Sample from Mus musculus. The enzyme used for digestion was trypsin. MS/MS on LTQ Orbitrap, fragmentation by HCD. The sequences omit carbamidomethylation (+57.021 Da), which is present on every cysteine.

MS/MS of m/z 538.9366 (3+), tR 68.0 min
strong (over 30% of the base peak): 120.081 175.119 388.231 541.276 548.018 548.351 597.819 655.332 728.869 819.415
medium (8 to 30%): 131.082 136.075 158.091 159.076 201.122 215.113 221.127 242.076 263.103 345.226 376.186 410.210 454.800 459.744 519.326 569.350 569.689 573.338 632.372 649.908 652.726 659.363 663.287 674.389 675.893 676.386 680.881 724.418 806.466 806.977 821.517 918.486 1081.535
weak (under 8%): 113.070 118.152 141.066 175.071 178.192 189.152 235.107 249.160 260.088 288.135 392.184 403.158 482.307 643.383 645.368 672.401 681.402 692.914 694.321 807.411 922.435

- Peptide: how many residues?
  It contains 14 residues.

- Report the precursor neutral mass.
  1613.788 Da, calculated as (m/z − 1.00728) × 3.

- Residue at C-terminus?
  Arginine, i.e. R.

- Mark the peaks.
  120.08	Imm-F
131.08	a2
136.08	Imm-Y
141.07	b2-H2O
158.09	y1-NH3
159.08	b2
175.12	y1
215.11	y2-NH3
235.11	internal FD-CO
263.10	internal FD
288.14	b3-H2O
376.19	internal FDI
388.23	y4
392.18	internal DIY
403.16	b4-H2O
410.21	y7²⁺
459.74	y8²⁺
541.28	y9²⁺
597.82	y10²⁺
655.33	y11²⁺
663.29	y6
728.87	y12²⁺
819.42	y7
918.49	y8

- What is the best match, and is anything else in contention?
  GTFDIYVK(me2)CDGVGR, 90%